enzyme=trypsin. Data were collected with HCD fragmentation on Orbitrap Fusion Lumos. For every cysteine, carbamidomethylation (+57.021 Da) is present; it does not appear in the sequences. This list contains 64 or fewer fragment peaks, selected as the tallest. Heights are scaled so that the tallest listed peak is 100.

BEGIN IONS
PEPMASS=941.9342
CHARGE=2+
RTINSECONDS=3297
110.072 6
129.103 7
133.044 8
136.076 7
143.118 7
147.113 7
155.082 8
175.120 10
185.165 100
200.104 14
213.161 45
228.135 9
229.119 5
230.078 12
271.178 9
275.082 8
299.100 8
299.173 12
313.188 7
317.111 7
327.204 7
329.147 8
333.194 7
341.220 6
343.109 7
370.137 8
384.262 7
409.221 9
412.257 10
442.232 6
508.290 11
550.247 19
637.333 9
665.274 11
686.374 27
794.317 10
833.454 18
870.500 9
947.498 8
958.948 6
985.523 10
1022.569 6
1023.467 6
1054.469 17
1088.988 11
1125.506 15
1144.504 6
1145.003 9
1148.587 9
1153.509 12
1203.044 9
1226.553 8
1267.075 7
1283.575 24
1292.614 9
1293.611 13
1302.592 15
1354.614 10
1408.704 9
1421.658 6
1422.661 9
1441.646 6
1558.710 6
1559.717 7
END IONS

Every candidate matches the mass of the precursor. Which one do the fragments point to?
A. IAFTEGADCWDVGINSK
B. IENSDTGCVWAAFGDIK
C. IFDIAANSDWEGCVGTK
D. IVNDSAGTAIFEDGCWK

D = IVNDSAGTAIFEDGCWK.

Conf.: 0.99
Ions assigned: 129.103 = y1-H2O+; 133.044 = immonium C(cam); 147.113 = y1+; 185.165 = a2+; 213.161 = b2+; 299.100 = internal NDS-H2O; 317.111 = internal NDS; 327.204 = b3+; 329.147 = internal VND; 333.194 = y2+; 442.232 = b4+; 550.247 = y4+; 665.274 = y5+; 794.317 = y6+; 1054.469 = y8+; 1125.506 = y9+; 1226.553 = y10+; 1283.575 = y11+; 1354.614 = y12+; 1441.646 = y13+